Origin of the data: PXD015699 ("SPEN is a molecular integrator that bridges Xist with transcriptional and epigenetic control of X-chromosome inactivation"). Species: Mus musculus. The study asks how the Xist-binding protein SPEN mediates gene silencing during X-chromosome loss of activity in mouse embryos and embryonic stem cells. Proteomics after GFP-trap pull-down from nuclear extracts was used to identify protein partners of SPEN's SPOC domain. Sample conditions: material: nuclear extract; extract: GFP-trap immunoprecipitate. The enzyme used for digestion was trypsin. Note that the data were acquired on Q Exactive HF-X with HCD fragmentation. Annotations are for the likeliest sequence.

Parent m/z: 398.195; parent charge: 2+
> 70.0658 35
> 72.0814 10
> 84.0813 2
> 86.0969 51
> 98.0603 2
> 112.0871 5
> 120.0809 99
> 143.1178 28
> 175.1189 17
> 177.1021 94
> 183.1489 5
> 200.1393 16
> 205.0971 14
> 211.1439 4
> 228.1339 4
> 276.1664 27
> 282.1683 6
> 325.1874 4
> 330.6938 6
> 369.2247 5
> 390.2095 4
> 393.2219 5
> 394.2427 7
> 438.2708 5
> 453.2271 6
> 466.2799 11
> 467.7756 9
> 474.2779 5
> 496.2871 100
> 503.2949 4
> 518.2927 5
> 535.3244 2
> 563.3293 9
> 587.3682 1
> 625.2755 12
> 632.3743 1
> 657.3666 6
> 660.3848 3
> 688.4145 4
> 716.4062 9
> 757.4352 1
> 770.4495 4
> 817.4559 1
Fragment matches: Imm-F at 120.0809 | Imm-L/I at 86.0969 | a2 at 143.1178 | y1 at 175.1189 | a3 at 200.1393 | y5 at 625.2755 | y3 at 453.2271 | Imm-R-NH3 at 112.0871 | b3 at 228.1339
Potential peptides:
1) GLGDMFR [85%]
2) anything else [15%]
Calculated monoisotopic mass: 794.3745 Da
Matched intensity: 37%
Backbone bonds with an ion: 4 of 6
Protein match: Partitioning defective 3 homolog (Pard3, Q99NH2)
Measured neutral mass: 794.375 Da
Residues whose order the peaks leave open: G1-L2, M5-F6
Likely also present: NLPLPPPPPPR (3+, m/z 398.90): b3 at 325.1874 | y3 at 369.2247 | b4 at 438.2708 | y4 at 466.2799 | b5 at 535.3244 | y5 at 563.3293 | b6 at 632.3743 | y6 at 660.3848 | y7 at 757.4352